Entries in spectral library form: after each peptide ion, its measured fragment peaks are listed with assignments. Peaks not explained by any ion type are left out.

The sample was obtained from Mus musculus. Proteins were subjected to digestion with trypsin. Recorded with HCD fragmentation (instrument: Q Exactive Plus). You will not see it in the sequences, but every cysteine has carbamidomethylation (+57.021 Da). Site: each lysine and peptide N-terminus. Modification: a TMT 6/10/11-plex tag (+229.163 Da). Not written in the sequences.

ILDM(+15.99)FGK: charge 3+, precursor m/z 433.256
[
{120.080, 999} immonium F
{229.117, 12} LD internal
{230.169, 567} intact tag
{263.068, 41} DM(+15.99) internal
{315.258, 137} a1
{343.252, 370} b1
{376.274, 324} y1
{411.923, 194} precursor-CH4SO^3
{415.285, 20} y2-H2O
{428.341, 25} a2
{456.336, 231} b2
{562.352, 12} y3-H2O
{571.362, 971} b3
{580.362, 213} y3
{654.397, 78} b4-CH4SO
{718.396, 80} b4
]
Probability: 0.95

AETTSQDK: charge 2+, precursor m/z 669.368
[
{230.170, 999} intact tag
{273.212, 168} a1
{301.207, 201} b1
{376.275, 521} y1
{402.254, 94} a2
{430.249, 204} b2
{491.302, 79} y2
{503.303, 44} a3
{531.296, 98} b3
{604.352, 19} a4
{619.362, 39} y3
{632.346, 84} b4
{660.365, 93} precursor-H2O^2
{688.375, 47} y4-H2O
{706.392, 74} y4
{719.378, 39} b5
{807.440, 75} y5
{829.420, 18} b6-H2O
{847.435, 44} b6
{908.488, 78} y6
{962.460, 167} b7
{1037.531, 62} y7
]
Probability: 0.99

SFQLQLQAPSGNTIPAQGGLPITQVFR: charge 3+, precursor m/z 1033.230
[
{101.071, 105} immonium Q
{141.102, 152} AP-CO internal
{157.096, 75} PS-CO internal
{167.081, 70} PS-H2O internal
{169.096, 220} AP internal
{175.118, 159} y1
{185.091, 159} PS internal
{230.169, 123} intact tag
{242.149, 131} QL internal
{243.108, 82} QGG internal
{268.165, 87} GLP internal
{297.154, 207} QAP internal
{322.186, 99} y2
{356.155, 243} PSGN internal
{457.201, 79} PSGNT internal
{464.268, 83} b2
{524.280, 103} PAQGGL internal
{592.326, 442} b3
{650.362, 91} y5
{677.414, 60} a4
{692.385, 65} y13^2
{705.409, 293} b4
{805.472, 110} a5
{833.466, 532} b5
{860.495, 529} y7
{946.550, 336} b6
{1030.593, 78} y9
{1074.609, 523} b7
{1087.619, 273} y10
{1145.645, 546} b8
{1286.713, 67} y12
{1383.769, 999} y13
]
Probability: 0.99